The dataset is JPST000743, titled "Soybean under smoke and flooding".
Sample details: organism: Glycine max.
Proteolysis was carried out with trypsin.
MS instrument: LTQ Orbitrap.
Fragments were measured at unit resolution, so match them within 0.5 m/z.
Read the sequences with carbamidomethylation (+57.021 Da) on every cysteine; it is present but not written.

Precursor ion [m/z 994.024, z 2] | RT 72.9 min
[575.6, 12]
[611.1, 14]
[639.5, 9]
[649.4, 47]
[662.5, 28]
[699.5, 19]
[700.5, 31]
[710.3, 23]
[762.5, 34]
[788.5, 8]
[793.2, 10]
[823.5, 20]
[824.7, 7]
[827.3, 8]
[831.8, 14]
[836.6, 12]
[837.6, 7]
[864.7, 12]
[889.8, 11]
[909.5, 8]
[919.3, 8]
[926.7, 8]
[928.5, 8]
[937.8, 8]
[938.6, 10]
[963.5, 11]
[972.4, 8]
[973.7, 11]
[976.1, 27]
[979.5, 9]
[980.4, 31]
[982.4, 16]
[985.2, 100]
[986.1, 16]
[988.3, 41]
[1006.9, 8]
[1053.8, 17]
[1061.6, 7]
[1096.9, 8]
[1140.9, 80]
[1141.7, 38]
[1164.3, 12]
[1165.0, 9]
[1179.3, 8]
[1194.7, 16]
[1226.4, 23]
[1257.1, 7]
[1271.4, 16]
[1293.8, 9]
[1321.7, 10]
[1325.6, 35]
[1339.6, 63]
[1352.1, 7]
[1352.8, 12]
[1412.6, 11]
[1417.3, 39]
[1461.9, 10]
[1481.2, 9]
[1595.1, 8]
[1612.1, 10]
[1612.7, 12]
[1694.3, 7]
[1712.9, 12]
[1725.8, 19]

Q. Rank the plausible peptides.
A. (-17.03)-QTITVLALDNAAMSSLLDK (confidence 0.99)

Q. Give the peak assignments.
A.
* 662.5 = y6
* 793.2 = y7
* 1164.3 = y11
* 1461.9 = y14
* 710.3 = b7
* 823.5 = b8
* 1194.7 = b12
* 1325.6 = b13
* 1412.6 = b14
* 1612.7 = b16
* 1725.8 = b17
* 639.5 = b6 or y12^2
* 938.6 = b9 or y18^2
* 985.2 = parent-18^2

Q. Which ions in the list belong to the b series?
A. b7, b8, b12, b13, b14, b16 and b17.

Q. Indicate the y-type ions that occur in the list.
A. y6, y7, y11 and y14.

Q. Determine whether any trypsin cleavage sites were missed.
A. No, none.

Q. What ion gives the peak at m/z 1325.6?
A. m/z: 1325.6 | Ion: b13 | Description: the first 13 residues (QTITVLALDNAAM), charge 1+